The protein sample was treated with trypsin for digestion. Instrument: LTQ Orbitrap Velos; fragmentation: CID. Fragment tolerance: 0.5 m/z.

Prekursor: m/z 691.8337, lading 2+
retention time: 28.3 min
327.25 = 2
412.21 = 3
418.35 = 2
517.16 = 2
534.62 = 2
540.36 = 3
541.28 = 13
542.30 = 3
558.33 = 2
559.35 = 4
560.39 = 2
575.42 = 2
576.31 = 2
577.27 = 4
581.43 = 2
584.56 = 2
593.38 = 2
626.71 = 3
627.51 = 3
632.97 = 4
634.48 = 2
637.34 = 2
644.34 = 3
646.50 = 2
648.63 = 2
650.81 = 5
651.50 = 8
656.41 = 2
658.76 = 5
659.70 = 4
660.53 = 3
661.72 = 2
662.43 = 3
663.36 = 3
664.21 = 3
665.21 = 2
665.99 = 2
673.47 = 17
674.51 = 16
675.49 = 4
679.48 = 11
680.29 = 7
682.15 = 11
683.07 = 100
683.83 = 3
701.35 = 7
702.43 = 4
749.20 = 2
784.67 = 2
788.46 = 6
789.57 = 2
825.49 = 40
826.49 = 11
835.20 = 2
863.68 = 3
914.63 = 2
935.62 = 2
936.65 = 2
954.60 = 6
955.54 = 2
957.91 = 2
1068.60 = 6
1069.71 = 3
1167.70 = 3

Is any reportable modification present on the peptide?
Yes, the following: oxidation on M7.

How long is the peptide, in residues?
A total of 12 residues.

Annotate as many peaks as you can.
418.35 y4, 581.43 y5 +Y, 825.49 y7 +PM(+15.99), 954.60 y8 +E, 1068.60 y9 +N, 1167.70 y10 +V, 558.33 b5, 936.65 y8-H2O, 412.21 b4-NH3, 540.36 b5-H2O, 541.28 b5-NH3, 683.07 precursor-H2O^2, 542.30 b5-NH3 isotope, 826.49 y7 isotope, 955.54 y8 isotope, 1069.71 y9 isotope

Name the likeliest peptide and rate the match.
1. QSVNEPM(+15.99)YTGLK	99%

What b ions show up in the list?
b5.

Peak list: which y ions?
y4, y5, y7, y8, y9 and y10.